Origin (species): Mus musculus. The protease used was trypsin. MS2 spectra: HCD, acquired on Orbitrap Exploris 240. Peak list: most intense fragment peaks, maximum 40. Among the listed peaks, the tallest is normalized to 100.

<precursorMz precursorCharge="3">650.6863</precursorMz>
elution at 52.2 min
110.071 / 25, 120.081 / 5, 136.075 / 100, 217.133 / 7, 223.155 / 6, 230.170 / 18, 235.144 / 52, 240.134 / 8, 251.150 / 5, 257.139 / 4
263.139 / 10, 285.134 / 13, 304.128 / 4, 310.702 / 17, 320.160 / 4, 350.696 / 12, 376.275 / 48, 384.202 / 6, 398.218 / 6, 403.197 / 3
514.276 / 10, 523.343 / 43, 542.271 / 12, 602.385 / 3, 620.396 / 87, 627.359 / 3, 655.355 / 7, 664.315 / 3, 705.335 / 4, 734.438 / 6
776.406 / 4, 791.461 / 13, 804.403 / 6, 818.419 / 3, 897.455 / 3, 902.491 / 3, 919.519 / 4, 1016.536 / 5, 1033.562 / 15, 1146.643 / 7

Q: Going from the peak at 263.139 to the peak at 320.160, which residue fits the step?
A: The gap equals 57.021 and corresponds to glycine (G), which has a residue mass of 57.021.

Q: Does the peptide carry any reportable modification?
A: Yes, specifically a TMT 6/10/11-plex tag on K15.

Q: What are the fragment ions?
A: 376.275 is y1; 523.343 is y2; 620.396 is y3; 310.702 is y3 2+; 734.438 is y4; 791.461 is y5; 919.519 is y6; 1033.562 is y7; 1146.643 is y8; 263.139 is b2; 320.160 is b3; 804.403 is b7; 602.385 is y3-H2O; 902.491 is y6-NH3; 1016.536 is y7-NH3; 403.197 is b4-H2O; 235.144 is a2; 776.406 is a7; 223.155 is internal HI-CO; 251.150 is internal HI; 257.139 is internal FH-CO; 285.134 is internal FH; 384.202 is internal VFH; 398.218 is internal FHI; 110.071 is imm(H); 120.081 is imm(F); 136.075 is imm(Y); 230.170 is whole tag

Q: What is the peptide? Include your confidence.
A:
1. VYGTVFHINQGNPFK(+229.16) (0.99)

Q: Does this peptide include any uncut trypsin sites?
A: The peptide contains none.

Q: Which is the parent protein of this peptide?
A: Glycine N-acyltransferase-like protein Keg1 (Keg1, Q9DCY0), residues 27 to 41.

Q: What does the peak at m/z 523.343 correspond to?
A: m/z 523.343 is identified as y2, representing the last 2 residues (FK), charge 1+.

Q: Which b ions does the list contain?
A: b2, b3 and b7.